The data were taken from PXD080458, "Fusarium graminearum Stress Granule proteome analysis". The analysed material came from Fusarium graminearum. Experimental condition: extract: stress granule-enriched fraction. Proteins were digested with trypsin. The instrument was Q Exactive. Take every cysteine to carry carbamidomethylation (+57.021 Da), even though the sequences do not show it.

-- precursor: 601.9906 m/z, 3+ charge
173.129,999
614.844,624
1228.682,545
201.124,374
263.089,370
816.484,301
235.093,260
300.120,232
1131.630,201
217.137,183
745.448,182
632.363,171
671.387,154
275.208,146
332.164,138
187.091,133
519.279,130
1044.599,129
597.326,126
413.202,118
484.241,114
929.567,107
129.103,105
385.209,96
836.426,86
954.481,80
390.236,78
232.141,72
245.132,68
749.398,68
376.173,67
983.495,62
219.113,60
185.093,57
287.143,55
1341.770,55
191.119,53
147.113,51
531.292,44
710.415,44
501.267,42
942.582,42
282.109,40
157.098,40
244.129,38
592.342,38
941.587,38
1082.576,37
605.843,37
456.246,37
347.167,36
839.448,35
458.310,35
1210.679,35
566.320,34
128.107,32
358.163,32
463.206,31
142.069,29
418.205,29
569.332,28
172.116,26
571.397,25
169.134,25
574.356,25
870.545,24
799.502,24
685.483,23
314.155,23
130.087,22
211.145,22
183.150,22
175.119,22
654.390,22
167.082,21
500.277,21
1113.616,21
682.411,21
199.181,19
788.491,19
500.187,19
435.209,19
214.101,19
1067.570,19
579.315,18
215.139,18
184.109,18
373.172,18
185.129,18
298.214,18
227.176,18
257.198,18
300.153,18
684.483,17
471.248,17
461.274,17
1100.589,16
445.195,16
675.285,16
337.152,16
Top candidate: SLMMLPSDIALIEDKK (99%)
Formula: C79H138N18O25S2
Error: -1.2 ppm
Protein match: Cytochrome c peroxidase, mitochondrial (CCP1, Q4ING3)
Taxon: Gibberella zeae
Observed mass: 1802.950 Da
Residues whose order the peaks leave open: S1-L2
Peak annotations: 147.113 -> y1 | 275.208 -> y2 | 390.236 -> y3 | 519.279 -> y4 | 632.363 -> y5 | 745.448 -> y6 | 816.484 -> y7 | 929.567 -> y8 | 1044.599 -> y9 | 1131.630 -> y10 | 566.320 -> y10(2+) | 1228.682 -> y11 | 614.844 -> y11(2+) | 1341.770 -> y12 | 671.387 -> y12(2+) | 201.124 -> b2 | 332.164 -> b3 | 463.206 -> b4 | 129.103 -> y1-H2O | 130.087 -> y1-NH3 | 257.198 -> y2-H2O | 501.267 -> y4-H2O | 1113.616 -> y10-H2O | 1210.679 -> y11-H2O | 605.843 -> y11-H2O(2+) | 314.155 -> b3-H2O | 445.195 -> b4-H2O | 173.129 -> a2 | 435.209 -> a4 | 157.098 -> int PS-CO | 167.082 -> int PS-H2O | 183.150 -> int LP-CO | 185.093 -> int PS | 185.129 -> int IA | 199.181 -> int LI-CO | 211.145 -> int LP | 217.137 -> int LM-CO | 227.176 -> int LI | 235.093 -> int MM-CO | 244.129 -> int DK | 245.132 -> int LM | 263.089 -> int MM | 282.109 -> int PSD-H2O | 298.214 -> int IAL | 300.120 -> int PSD | 358.163 -> int IED | 373.172 -> int EDK | 376.173 -> int LMM | 413.202 -> int LPSD | 471.248 -> int LIED | 484.241 -> int PSDIA | 597.326 -> int PSDIAL
Likely co-fragmented peptide: QMAADLIGILR (2+), giving 175.119 -> y1 | 458.310 -> y4 | 571.397 -> y5 | 684.483 -> y6 | 799.502 -> y7 | 870.545 -> y8 | 941.587 -> y9